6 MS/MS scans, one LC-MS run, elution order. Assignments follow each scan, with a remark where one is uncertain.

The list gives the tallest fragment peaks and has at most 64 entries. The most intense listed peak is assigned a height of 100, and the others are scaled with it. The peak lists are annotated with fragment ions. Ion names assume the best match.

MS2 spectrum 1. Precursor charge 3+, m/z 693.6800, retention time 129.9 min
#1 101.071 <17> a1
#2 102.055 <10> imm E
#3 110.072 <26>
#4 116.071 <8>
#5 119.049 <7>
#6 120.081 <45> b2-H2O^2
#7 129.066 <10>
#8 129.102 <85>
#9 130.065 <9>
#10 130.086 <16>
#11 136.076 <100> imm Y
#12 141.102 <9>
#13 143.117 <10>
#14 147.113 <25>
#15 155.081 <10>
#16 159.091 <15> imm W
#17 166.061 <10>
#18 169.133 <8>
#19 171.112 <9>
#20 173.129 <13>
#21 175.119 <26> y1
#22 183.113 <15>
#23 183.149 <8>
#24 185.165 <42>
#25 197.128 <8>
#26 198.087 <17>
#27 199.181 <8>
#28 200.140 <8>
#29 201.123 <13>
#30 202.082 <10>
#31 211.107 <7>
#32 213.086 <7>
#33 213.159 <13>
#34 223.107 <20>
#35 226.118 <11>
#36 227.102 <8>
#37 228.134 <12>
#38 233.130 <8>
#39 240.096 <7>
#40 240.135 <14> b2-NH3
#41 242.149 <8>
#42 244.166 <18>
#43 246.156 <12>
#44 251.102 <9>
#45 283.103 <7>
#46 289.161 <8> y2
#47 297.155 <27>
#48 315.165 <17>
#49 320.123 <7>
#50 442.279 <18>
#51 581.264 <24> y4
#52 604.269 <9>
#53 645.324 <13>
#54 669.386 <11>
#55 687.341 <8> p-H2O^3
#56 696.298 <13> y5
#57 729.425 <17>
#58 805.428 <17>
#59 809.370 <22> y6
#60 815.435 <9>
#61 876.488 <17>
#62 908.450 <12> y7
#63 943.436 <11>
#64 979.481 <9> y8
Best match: QKVWSEVNQAVLDYENR isolated at M+1
Probability correct: 65%
Close rivals: QKVWSEVN(deam)QAVLDYENR (prob. 15%); QKVWSEVNQ(deam)AVLDYENR (prob. 5%)

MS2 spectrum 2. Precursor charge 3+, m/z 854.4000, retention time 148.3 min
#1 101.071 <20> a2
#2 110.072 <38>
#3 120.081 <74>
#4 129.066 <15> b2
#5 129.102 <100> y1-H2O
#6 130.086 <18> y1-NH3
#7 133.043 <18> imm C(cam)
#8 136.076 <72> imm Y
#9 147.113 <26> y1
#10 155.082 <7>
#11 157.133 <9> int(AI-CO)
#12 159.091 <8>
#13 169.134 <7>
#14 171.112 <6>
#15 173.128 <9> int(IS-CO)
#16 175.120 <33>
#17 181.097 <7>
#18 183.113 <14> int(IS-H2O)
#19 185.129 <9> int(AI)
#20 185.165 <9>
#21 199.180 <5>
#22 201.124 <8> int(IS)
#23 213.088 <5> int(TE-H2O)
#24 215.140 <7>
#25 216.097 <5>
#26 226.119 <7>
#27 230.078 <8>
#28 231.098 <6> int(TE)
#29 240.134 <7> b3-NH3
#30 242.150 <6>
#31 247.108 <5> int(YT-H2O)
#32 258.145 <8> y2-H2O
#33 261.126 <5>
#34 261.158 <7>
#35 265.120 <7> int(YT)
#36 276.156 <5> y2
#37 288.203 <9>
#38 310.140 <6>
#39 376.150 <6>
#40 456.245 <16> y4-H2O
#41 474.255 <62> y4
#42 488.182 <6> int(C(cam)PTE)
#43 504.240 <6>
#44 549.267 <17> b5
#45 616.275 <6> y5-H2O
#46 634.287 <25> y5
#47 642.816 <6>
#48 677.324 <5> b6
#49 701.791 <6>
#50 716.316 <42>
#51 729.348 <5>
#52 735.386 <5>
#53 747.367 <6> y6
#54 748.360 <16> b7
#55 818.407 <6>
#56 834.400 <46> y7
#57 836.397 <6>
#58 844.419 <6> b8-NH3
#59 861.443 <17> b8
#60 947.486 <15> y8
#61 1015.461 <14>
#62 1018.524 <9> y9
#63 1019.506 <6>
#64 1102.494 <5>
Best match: AGKYEQAIQ(deam)C(cam)YTEAISLC(cam)PTEK
Probability correct: 90%
Close rivals: AGKYEQAIQC(cam)YTEAISLC(cam)PTEK isolated at M+1 (prob. 10%)
Mods: deamidation on Q9, carbamidomethylation on C10 and carbamidomethylation on C18; Error: -1.7 ppm; Intensity explained: 63%

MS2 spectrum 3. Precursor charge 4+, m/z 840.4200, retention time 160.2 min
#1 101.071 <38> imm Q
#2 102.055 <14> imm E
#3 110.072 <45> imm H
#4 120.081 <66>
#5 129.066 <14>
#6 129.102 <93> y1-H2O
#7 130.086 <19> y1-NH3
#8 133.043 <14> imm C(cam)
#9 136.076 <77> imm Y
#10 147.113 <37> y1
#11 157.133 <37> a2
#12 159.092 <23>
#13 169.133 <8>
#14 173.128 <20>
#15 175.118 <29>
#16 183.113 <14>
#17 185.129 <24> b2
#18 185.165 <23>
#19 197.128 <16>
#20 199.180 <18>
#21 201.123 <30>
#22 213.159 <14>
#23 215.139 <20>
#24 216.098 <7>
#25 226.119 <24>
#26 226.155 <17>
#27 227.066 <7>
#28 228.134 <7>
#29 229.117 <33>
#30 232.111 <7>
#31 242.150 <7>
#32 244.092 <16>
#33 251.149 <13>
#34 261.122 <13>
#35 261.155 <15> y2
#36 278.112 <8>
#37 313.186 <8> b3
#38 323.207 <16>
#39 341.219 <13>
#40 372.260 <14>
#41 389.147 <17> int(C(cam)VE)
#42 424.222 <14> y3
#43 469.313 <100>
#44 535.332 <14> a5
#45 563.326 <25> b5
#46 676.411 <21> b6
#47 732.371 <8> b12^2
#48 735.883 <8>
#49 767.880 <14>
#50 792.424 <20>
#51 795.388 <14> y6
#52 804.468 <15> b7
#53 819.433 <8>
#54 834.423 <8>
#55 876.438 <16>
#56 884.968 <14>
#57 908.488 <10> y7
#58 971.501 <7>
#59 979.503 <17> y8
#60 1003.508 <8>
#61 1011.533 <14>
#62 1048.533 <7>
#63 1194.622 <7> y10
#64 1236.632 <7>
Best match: LAQIHIQQQDQC(cam)VEITEESKALLEEYNK isolated at M+1
Probability correct: 55%
Close rivals: LAQIHIQQQDQ(deam)C(cam)VEITEESKALLEEYNK (prob. 10%); LAQIHIQQQ(deam)DQC(cam)VEITEESKALLEEYNK (prob. 10%); LAQIHIQQ(deam)QDQC(cam)VEITEESKALLEEYNK (prob. 10%)

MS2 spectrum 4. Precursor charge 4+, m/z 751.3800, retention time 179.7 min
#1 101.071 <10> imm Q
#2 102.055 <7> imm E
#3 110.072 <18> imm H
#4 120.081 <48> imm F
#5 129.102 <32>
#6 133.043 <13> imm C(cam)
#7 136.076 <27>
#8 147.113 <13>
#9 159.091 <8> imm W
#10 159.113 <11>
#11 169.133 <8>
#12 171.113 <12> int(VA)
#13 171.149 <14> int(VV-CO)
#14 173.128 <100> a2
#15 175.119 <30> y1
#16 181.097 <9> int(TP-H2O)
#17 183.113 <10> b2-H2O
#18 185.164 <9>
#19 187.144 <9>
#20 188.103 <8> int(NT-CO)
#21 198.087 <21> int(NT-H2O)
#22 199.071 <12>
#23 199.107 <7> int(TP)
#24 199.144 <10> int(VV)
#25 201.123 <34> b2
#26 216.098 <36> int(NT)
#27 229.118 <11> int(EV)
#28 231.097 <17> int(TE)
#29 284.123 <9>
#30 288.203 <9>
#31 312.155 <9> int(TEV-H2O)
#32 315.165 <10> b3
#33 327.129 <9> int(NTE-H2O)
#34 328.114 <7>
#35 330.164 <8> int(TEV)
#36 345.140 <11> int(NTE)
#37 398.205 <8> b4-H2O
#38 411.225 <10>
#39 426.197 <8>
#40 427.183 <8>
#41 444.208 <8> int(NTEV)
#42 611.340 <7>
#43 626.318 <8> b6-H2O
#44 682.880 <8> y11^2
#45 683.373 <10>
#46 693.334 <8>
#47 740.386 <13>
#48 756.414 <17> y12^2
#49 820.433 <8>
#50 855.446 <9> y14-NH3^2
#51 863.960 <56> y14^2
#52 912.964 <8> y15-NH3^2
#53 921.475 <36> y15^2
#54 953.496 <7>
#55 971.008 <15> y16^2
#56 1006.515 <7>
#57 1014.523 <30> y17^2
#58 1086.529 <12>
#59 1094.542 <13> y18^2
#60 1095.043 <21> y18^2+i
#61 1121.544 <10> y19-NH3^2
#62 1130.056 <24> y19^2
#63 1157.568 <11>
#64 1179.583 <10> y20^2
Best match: SINTEVVAC(cam)SVDSQFTHLAWINTPRR isolated at M+1
Probability correct: 90%
Close rivals: none
Mods: carbamidomethylation on C9; Intensity explained: 75%

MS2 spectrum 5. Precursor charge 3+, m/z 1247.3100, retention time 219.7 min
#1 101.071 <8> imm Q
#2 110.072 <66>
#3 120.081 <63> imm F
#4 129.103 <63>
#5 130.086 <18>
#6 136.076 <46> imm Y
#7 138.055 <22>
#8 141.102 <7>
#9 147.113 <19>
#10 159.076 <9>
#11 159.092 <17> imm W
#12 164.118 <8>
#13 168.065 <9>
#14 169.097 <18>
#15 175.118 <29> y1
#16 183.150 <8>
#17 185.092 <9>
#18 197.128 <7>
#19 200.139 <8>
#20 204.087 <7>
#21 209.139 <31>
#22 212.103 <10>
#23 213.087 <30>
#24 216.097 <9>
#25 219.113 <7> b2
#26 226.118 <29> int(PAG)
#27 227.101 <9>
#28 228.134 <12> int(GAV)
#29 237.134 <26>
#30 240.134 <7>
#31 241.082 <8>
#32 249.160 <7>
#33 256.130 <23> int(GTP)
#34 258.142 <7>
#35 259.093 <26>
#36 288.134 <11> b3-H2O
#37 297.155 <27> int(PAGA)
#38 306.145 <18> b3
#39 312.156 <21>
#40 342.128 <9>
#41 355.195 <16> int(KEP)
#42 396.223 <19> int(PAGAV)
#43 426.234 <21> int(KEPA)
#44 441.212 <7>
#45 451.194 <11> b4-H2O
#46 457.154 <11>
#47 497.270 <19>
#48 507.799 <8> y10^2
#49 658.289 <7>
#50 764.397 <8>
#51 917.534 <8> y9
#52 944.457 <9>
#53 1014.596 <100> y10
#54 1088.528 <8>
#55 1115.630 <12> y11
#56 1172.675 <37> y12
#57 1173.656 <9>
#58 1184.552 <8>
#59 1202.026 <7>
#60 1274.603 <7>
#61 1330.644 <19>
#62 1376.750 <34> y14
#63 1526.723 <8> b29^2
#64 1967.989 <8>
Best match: FASYINNDM(ox)VLQKEPAGAVIWGFGTPGATVTVTLR
Probability correct: 90%
Close rivals: none
Mods: oxidation on M9; Error: +0.1 ppm; Intensity explained: 48%

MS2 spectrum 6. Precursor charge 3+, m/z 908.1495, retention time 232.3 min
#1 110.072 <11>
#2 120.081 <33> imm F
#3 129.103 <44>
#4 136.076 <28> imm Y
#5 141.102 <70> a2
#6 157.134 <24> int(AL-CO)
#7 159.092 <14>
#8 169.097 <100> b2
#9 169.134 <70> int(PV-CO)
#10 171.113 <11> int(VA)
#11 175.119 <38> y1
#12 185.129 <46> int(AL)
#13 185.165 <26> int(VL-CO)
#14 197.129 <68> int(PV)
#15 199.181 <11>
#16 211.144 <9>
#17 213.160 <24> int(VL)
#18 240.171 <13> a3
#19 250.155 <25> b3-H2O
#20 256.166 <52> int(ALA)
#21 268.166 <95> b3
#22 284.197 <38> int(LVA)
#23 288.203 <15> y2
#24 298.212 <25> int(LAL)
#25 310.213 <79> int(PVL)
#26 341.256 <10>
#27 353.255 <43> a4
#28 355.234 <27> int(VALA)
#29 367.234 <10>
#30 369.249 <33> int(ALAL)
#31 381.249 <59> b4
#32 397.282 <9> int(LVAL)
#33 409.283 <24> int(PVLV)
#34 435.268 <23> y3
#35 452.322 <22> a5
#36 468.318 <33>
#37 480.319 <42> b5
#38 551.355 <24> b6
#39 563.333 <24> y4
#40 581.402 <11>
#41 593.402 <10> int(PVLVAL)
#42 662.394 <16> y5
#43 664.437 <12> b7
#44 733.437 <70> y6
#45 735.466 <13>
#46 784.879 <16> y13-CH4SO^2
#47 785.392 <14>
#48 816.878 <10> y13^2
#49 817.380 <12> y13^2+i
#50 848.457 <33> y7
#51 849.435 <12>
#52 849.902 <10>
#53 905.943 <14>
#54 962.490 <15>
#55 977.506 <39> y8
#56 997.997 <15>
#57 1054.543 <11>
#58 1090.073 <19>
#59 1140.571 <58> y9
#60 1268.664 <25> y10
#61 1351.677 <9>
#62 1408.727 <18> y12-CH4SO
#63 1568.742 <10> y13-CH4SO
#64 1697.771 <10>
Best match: APVLVALALIEC(cam)GM(ox)KYEDAVQFIR
Probability correct: 99%
Close rivals: none
Mods: carbamidomethylation on C12 and oxidation on M14; Error: +1.2 ppm; Intensity explained: 84%

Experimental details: The sample material stems from Homo sapiens. Recorded for this sample: material: primary fibroblasts; treatment: untreated control; extract: cytoplasmic fraction; method: LC-MS/MS data-dependent, Q Exactive, label-free. Proteolysis was carried out with trypsin. Fragmentation was done with HCD.